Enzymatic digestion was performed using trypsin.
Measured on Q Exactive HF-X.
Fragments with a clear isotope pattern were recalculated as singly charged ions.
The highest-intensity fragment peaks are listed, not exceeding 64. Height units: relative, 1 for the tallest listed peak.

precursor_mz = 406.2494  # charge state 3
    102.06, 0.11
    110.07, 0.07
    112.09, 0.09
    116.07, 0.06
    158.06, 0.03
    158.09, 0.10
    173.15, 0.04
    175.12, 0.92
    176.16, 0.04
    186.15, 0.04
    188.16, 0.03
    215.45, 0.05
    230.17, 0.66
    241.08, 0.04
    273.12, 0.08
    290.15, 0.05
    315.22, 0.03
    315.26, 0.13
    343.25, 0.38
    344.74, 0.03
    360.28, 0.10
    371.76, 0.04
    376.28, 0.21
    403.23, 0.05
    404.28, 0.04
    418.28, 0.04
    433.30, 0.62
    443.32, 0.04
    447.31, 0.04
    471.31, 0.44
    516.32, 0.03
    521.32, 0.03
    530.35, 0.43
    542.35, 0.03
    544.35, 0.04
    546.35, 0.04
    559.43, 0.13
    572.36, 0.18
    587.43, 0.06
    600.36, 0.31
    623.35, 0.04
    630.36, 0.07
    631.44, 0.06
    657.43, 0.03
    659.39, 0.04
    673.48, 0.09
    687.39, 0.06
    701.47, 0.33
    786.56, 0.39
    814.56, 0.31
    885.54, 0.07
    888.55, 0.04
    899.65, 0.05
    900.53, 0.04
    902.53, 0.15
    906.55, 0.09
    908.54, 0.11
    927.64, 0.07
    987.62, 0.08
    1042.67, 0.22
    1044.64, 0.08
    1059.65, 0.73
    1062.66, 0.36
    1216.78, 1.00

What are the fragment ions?
y1 (376.28); y2 (433.30); y3 (530.35); b1 (343.25); b2 (471.31); b3 (600.36); b4 (687.39); a1 (315.26); a2 (443.32); a3 (572.36); a4 (659.39); immonium E (102.06); whole tag (230.17)

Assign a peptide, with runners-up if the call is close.
[TMT6plex]-IQESPGK[TMT6plex]
Posterior probability: 0.99